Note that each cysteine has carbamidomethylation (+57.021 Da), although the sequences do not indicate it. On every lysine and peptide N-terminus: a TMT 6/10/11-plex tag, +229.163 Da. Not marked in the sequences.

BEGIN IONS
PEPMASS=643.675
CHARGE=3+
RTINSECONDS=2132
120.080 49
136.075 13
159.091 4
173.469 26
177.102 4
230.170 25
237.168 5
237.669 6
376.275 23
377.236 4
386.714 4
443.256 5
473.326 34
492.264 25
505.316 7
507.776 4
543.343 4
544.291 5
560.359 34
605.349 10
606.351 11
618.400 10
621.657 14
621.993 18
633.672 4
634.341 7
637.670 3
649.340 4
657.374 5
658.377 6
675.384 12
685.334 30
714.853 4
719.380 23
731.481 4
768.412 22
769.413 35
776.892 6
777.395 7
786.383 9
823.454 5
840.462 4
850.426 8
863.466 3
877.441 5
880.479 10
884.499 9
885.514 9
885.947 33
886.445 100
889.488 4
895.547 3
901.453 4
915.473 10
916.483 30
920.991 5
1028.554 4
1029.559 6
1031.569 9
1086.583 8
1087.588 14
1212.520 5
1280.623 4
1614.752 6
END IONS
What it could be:
1. FDLYFLGFDSPK with a sodium ion in place of a proton (+21.982 Da) (unlocalised): 90%
From protein: Lactoylglutathione lyase (CTHT_0043200, G0SAR3)
Organism: Chaetomium thermophilum
Observed mass: 1928.003 Da
Assignments:
- 120.08: Imm-F
- 136.08: Imm-Y
- 230.17: intact tag
- 237.17: y2++
- 376.28: y1+
- 377.24: b1+
- 473.33: y2+
- 492.26: b2+
- 507.78: y7++
- 560.36: y3+
- 605.35: b3+
- 637.67: parent-H2O+++
- 719.38: y10++
- 768.41: b4+
- 776.89: y11++
- 777.40: y11++ isotope
- 901.45: y6+
- 915.47: b5+
- 1028.55: b6+

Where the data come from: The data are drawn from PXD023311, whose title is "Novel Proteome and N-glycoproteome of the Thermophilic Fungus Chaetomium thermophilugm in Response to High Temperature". The sample was obtained from Thermochaetoides thermophila. Conditions of this sample: strain: CGMCC 3.17990; material: mycelium; medium: CCM medium; time: 3 days growth; temperature: 30, 50 and 55 °C mixed in one TMT set; fraction: 15. Proteins were digested with trypsin. MS instrument: Q Exactive Plus | fragmentation: HCD.